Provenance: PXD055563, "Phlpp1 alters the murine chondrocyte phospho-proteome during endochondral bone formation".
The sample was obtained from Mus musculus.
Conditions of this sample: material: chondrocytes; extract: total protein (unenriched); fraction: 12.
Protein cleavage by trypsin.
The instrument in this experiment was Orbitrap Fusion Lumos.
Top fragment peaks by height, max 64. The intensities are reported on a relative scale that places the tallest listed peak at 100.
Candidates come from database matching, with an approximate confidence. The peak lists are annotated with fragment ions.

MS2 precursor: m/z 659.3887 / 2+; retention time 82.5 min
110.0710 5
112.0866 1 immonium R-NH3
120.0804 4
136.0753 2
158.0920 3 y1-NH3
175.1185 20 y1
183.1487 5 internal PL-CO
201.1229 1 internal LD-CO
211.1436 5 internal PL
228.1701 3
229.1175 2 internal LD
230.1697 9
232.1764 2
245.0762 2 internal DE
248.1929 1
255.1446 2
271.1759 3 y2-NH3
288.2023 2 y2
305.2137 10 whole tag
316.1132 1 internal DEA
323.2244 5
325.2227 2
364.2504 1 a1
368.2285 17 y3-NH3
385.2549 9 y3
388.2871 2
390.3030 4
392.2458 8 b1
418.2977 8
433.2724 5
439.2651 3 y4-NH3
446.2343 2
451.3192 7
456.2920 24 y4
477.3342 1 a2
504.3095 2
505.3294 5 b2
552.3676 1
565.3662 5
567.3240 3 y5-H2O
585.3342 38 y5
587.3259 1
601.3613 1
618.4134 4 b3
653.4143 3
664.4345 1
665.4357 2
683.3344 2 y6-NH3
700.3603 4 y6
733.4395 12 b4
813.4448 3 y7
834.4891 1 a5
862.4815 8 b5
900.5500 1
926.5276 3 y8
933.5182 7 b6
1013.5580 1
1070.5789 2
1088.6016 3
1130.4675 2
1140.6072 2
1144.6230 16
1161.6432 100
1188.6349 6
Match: [+304.2071]-SILDEAPLR - confident
Modified residues: a TMTpro tag on the N-terminus; Calculated mass: 1316.7625 Da; Error: +0.3 ppm; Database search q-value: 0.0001; Neutral mass: 1316.763 Da; Order not fixed by the main ion series: none